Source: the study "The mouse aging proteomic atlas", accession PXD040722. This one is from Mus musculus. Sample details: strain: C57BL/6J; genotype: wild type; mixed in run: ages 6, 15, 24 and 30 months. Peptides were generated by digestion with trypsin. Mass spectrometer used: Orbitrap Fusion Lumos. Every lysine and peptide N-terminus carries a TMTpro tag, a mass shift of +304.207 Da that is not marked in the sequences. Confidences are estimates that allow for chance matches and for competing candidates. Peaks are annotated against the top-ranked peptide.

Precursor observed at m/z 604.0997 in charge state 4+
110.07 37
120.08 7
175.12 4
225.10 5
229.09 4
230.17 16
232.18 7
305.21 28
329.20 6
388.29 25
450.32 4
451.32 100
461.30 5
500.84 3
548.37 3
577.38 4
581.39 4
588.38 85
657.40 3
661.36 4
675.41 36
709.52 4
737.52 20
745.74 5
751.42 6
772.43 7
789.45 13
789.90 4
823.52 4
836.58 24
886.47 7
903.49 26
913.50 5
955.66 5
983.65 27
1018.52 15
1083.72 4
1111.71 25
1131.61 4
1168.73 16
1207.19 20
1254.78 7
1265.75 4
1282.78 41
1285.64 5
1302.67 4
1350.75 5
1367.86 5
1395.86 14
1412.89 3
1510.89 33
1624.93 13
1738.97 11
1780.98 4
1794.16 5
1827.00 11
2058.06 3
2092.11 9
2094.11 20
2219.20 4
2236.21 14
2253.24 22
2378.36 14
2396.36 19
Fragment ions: 110.07 -> imm(H), 120.08 -> imm(F), 225.10 -> int SH, 229.09 -> int NN, 305.21 -> tag ion, 329.20 -> y3-H2O++, 451.32 -> y1, 588.38 -> y2, 657.40 -> y3-H2O, 675.41 -> y3, 709.52 -> a1, 737.52 -> b1, 772.43 -> y4-NH3, 789.45 -> y4, 836.58 -> b2, 886.47 -> y5-NH3, 903.49 -> y5, 913.50 -> b11++, 955.66 -> a3, 983.65 -> b3, 1018.52 -> y6, 1083.72 -> a4, 1111.71 -> b4, 1131.61 -> y7, 1168.73 -> b5, 1207.19 -> prec++, 1254.78 -> a6, 1265.75 -> b6-NH3, 1282.78 -> b6, 1285.64 -> y9-NH3, 1302.67 -> y9, 1367.86 -> a7, 1395.86 -> b7, 1510.89 -> b8, 1624.93 -> b9, 1738.97 -> b10
Likeliest peptide: KVFQGNLDNNSHK
Estimated confidence: near certain
Molecular formula: C88[13C]21H176N24[15N]6O30
Explained intensity: 75%
Bonds covered: 12 of 12
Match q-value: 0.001
From protein: Lactadherin (Mfge8, P21956)
Protein positions: 418-430
Order taken from the database: none